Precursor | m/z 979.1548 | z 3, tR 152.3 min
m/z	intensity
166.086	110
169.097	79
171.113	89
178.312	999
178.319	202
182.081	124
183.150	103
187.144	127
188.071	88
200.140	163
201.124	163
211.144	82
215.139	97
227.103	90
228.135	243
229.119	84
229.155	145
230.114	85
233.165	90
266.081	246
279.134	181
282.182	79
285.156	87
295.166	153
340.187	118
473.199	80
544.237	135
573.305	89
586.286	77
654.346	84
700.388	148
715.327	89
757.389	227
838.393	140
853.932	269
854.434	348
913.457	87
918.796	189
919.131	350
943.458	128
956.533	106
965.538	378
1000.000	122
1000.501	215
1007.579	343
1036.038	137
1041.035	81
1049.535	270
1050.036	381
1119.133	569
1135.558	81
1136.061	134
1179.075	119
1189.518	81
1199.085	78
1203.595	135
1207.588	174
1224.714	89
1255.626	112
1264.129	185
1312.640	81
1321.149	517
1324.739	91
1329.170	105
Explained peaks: {"182.081": "y1", "285.156": "int(GLN)", "295.166": "y2", "473.199": "b4", "586.286": "b5", "715.327": "b6", "838.393": "y8", "943.458": "b16^2", "1000.000": "b17^2", "1000.501": "b17^2 iso1", "1049.535": "b18^2", "1050.036": "b18^2 iso1", "1135.558": "b20^2", "1136.061": "b20^2 iso1", "1179.075": "b21^2", "1189.518": "b10", "1207.588": "b22^2", "1255.626": "b23-NH3^2", "1264.129": "b23^2", "1312.640": "b24-NH3^2", "1321.149": "b24^2"}
Top hit: DNKDLEC[Carbamidomethyl]VTNLQEVARIVGN[Deamidated]SGLNIY, probability 95%
Formula: C124H203N35O45S; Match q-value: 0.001; Organism: Homo sapiens; Order not shown by the fragments: D1-D4, C7-N10, L11-R16, G19-N20

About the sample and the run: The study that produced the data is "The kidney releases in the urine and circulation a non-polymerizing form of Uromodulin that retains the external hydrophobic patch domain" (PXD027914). Origin (species): Homo sapiens. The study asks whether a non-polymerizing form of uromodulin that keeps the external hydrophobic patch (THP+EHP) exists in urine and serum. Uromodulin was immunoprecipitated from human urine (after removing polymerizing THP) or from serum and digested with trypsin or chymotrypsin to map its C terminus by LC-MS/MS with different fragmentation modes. Conditions of this sample: method: Orbitrap Fusion Lumos, chymotrypsin digest, EThcD. Cleavage enzyme: chymotrypsin. Dissociation method: HCD.